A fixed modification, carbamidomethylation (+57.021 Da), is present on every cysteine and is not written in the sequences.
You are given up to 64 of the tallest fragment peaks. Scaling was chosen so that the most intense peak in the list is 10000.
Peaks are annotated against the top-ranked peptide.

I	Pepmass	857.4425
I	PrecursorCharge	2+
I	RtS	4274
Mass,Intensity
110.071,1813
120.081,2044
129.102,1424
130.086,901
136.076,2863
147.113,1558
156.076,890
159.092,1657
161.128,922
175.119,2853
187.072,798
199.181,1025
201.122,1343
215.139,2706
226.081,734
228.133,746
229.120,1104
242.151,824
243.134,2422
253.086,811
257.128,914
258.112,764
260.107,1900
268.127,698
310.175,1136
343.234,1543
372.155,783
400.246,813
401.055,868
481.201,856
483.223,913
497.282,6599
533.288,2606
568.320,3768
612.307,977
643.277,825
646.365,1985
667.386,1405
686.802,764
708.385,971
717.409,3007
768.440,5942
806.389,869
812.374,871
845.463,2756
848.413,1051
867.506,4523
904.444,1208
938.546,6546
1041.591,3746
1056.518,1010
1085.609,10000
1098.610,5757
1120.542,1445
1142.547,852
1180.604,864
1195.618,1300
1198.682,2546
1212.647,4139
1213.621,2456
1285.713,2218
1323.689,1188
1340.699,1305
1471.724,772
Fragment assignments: 175.119 is y(1); 215.139 is a(2); 243.134 is b(2); 533.288 is y(4); 646.365 is y(5); 717.409 is y(6); 845.463 is y(7); 1041.591 is y(9); 1098.610 is y(10); 1195.618 is y(11)-17; 1212.647 is y(11); 1323.689 is y(12)-17; 1340.699 is y(12)
Top candidate: EIMQNGPVQAIMQVR, firm, 99%
Mods: none | Elemental formula: C72H124N22O22S2 | Calculated mass: 1712.8702 Da | Precursor mass error: +0.1 ppm | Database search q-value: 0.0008 | Stretches of unproven order: E1-I2, P7-V8, M12-V14

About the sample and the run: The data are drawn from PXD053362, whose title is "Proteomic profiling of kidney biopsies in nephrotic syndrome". The material is from Homo sapiens. Sample details: material: laser-microdissected kidney biopsy tissue (FFPE); clinical group: idiopathic nephrotic syndrome. Peptides were produced with trypsin as the protease. Instrument used: Orbitrap Exploris 480. Fragmentation used: HCD.